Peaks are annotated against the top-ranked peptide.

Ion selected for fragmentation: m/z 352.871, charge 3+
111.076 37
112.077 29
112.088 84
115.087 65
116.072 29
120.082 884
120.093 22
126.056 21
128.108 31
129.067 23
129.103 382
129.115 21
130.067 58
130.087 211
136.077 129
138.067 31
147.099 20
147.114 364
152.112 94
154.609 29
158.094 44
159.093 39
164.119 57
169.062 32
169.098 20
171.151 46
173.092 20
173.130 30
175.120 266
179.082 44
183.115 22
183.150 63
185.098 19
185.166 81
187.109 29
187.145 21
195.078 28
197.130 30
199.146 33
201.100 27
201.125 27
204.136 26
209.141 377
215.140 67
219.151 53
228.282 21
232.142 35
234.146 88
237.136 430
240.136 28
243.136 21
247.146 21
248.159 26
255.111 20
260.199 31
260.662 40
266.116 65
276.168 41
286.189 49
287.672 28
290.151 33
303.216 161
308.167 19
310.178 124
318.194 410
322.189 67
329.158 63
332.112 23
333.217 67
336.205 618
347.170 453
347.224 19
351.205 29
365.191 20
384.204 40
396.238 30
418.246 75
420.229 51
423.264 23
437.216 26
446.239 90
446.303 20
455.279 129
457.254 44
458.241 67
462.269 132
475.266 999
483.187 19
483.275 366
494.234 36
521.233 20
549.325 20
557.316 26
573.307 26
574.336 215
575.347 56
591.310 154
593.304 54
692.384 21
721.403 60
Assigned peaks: 147.11 = y1 +K; 303.22 = y2 +R; 152.11 = y2^2; 418.25 = y3 +D; 475.27 = y4 +G; 574.34 = y5 +V; 287.67 = y5^2; 721.40 = y6 +F; 237.14 = b2 +HV; 336.21 = b3 +V; 483.28 = b4 +F; 129.10 = y1-H2O; 130.09 = y1-NH3; 286.19 = y2-NH3; 457.25 = y4-H2O; 458.24 = y4-NH3; 318.19 = b3-H2O; 209.14 = a2; 455.28 = a4; 171.15 = int VV-CO; 199.15 = int VV; 219.15 = int VF-CO; 247.15 = int VF; 329.16 = int GDR; 112.09 = immonium R-NH3; 120.08 = immonium F; 129.12 = immonium R
Call: HVVFVGDRK - near certain
Molecular formula: C48H77N15O12; Explained intensity: 63%; Backbone bonds with an ion: 7 of 8; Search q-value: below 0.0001; Order taken from the database: H1-V2

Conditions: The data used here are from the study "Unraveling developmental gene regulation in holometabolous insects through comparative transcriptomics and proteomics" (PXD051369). organism=Bombyx mori. Recorded for this sample: material: whole animal; time: egg, freshly laid (white); stage: egg. The peptides come from proteins digested with trypsin. Instrument: Orbitrap Exploris 480; fragmentation: HCD.